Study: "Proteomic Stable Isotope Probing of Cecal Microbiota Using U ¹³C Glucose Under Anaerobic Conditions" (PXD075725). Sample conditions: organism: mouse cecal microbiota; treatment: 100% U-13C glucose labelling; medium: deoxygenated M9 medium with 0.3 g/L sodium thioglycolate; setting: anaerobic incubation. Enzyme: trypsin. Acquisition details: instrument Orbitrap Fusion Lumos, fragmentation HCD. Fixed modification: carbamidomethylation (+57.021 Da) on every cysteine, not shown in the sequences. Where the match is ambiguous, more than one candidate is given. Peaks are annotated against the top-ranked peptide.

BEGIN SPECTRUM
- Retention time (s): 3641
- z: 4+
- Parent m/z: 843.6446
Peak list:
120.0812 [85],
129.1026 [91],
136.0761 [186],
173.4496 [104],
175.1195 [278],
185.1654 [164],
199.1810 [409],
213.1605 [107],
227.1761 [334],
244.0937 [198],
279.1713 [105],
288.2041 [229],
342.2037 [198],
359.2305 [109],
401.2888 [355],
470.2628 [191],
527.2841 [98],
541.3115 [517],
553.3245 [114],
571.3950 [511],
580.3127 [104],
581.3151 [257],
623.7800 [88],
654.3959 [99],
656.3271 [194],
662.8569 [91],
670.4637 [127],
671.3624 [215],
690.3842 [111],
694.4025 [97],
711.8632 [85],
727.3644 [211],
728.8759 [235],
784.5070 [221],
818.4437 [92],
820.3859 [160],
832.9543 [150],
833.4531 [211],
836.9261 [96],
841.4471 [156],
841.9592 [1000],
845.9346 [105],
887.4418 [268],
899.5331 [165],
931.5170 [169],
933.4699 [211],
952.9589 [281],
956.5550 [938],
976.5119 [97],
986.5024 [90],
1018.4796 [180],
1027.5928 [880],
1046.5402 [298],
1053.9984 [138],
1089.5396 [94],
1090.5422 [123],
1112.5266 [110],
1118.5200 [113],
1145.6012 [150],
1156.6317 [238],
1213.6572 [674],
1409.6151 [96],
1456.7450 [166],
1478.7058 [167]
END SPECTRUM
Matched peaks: 129.10 y1-H2O, 136.08 imm Y, 690.38 b6, 711.86 y13++, 818.44 b8, 887.44 y16++, 931.52 y9, 952.96 y17++, 976.51 b10, 1018.48 y18++, 1054.00 y19++, 1118.52 y20++
Rank 1: KYVEAVGASACEAMMSTYYNVDGVNKDSIAK - probable, 90%
Mods: only the fixed ones | Elemental formula: C144H227N37O50S3 | Precursor mass error: -0.8 ppm | Backbone bonds with an ion: 10 of 30 | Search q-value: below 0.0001 | Order not fixed by the main ion series: K1-V6, G7-A8, S9-A10, S16-Y18, Y19-D22, G23-K31